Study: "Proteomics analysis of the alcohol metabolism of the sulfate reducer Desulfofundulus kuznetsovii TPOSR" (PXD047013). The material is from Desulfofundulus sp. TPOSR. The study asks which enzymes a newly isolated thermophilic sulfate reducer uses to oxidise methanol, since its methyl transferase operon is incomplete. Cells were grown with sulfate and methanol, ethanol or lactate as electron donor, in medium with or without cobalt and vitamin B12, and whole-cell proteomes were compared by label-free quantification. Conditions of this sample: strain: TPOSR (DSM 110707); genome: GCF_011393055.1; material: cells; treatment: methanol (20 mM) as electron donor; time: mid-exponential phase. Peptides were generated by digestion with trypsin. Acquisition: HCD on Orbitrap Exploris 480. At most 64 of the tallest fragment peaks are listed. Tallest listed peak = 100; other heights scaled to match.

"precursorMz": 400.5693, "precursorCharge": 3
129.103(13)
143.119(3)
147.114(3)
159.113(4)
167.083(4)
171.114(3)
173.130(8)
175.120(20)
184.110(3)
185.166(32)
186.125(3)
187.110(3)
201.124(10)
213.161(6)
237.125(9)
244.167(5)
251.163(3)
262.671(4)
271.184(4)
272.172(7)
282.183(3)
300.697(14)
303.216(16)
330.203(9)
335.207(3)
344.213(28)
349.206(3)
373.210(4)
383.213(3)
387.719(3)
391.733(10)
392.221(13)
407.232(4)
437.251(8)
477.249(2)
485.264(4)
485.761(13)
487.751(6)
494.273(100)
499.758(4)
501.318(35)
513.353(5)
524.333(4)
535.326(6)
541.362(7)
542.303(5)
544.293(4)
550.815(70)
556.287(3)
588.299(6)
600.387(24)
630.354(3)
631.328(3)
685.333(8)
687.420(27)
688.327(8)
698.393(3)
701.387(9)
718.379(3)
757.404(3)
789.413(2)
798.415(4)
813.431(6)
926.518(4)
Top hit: VLNVDRAEKR (99%)
Calculated monoisotopic mass: 1198.6782 Da
Precursor error: +6.5 ppm
Explained intensity: 45%
From protein: 4-hydroxy-3-methylbut-2-enyl diphosphate reductase (ispH, A0A1M6HHQ0)
Position in protein: 657-666
Residues whose order the peaks leave open: A7-E8
Assignments:
y1: 175.120
y2: 303.216
y5++: 330.203
y6++: 387.719
y7++: 437.251
y8++: 494.273
y9++: 550.815
b2: 213.161
b6++: 349.206
y6-NH3: 757.404
y8-H2O++: 485.264
y8-NH3++: 485.761
y9-NH3++: 542.303
a2: 185.166